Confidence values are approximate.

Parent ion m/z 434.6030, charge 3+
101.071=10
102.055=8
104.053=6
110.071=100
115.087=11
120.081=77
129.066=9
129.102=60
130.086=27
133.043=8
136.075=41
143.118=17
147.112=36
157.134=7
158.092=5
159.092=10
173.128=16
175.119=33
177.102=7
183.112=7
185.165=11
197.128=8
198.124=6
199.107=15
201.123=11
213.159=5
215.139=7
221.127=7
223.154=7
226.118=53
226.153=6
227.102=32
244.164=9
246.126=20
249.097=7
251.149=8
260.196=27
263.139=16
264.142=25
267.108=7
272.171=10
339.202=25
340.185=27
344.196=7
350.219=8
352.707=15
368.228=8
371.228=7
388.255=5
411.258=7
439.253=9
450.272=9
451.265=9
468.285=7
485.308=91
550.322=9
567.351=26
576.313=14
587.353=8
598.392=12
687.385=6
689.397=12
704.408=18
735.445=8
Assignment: KPELVHIPQLK [very high, 99%]
Molecular formula: C61H104N16O15 | Intensity explained: 53% | Bond coverage: 9 of 10 | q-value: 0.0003
Assigned peaks: 147.112 y1, 260.196 y2, 388.255 y3, 485.308 y4, 598.392 y5, 735.445 y6, 368.228 y6 2+, 587.353 y10 2+, 226.153 b2, 468.285 b4, 567.351 b5, 704.408 b6, 352.707 b6 2+, 129.102 y1-H2O, 130.086 y1-NH3, 371.228 y3-NH3, 450.272 b4-H2O, 550.322 b5-NH3, 687.385 b6-NH3, 344.196 b6-NH3 2+, 339.202 int IPQ, 340.185 int PEL, 350.219 int LVH, 439.253 int PELV, 576.313 int PELVH, 689.397 int PELVHI, 101.071 immonium Q, 102.055 immonium E, 110.071 immonium H

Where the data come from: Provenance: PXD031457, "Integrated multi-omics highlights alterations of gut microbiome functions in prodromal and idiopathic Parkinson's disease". Digestion of the proteins employed trypsin. The measurements were made on Q Exactive HF.